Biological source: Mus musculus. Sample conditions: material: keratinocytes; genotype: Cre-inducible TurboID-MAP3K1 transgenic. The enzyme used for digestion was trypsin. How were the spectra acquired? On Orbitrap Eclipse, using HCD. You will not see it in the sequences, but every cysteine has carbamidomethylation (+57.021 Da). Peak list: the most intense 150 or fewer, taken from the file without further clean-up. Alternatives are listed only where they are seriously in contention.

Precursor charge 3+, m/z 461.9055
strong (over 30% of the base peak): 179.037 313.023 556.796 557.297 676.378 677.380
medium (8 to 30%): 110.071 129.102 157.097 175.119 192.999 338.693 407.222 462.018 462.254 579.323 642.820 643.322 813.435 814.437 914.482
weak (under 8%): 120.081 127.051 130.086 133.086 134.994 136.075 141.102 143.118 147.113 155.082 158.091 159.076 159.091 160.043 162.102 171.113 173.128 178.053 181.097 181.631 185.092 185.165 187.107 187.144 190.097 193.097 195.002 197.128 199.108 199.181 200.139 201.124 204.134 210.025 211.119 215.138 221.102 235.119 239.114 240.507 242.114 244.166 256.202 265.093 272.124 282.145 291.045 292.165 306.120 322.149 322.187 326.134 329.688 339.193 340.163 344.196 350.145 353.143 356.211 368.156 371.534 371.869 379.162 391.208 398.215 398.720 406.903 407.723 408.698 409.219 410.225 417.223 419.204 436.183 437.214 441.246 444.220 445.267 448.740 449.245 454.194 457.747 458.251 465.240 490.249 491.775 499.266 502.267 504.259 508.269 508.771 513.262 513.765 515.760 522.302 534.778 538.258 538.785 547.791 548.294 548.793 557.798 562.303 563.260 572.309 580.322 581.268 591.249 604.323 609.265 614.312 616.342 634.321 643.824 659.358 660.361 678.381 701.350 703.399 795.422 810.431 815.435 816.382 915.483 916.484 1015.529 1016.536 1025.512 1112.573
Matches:
1. VGDPTTHPGSLFR (95%)
Chemical formula: C61H94N18O19; Precursor mass error: +0.3 ppm; Bond coverage: 11 of 12; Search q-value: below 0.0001; From protein: Conserved oligomeric Golgi complex subunit 1 (Cog1, Q9Z160); Position in protein: 943-955; Organism: Mus musculus; Residues the ladder does not order: S10-L11
Peak identities: 110.07 is Imm-H; 120.08 is Imm-F; 129.10 is a2; 155.08 is internal PG; 157.10 is b2; 158.09 is y1-NH3; 171.11 is internal PT-CO; 173.13 is internal SL-CO; 175.12 is y1; 181.10 is internal PT-H2O; 199.11 is internal PT; 201.12 is internal SL; 211.12 is internal TH-CO; 221.10 is internal TH-H2O; 235.12 is internal HP; 239.11 is internal TH; 242.11 is internal PGS; 272.12 is b3; 322.15 is internal TTH-H2O; 322.19 is y2; 329.69 is y6-H2O++; 338.69 is y6++; 339.19 is y6++ M+1; 340.16 is internal TTH; 371.53 is y10+++; 371.87 is y10+++ M+1; 398.22 is y7-H2O++; 398.72 is y7-H2O++ M+1; 407.22 is y7++; 407.72 is y7++ M+1; 437.21 is internal PTTH; 448.74 is y8-H2O++; 449.25 is y8-H2O++ M+1; 457.75 is y8++; 458.25 is y8++ M+1; 499.27 is y9-H2O++; 502.27 is internal PGSLF; 508.27 is y9++; 508.77 is y9++ M+1; 522.30 is y4; 547.79 is y10-H2O++; 548.29 is y10-H2O++ M+1; 548.79 is y10-H2O++ M+2; 556.80 is y10++; 557.30 is y10++ M+1; 557.80 is y10++ M+2; 562.30 is y5-NH3; 579.32 is y5; 580.32 is y5 M+1; 614.31 is y11++; 642.82 is y12++; 643.32 is y12++ M+1; 643.82 is y12++ M+2; 676.38 is y6; 677.38 is y6 M+1; 678.38 is y6 M+2; 795.42 is y7-H2O; 813.44 is y7; 814.44 is y7 M+1; 815.44 is y7 M+2; 914.48 is y8; 915.48 is y8 M+1; 916.48 is y8 M+2; 1015.53 is y9; 1016.54 is y9 M+1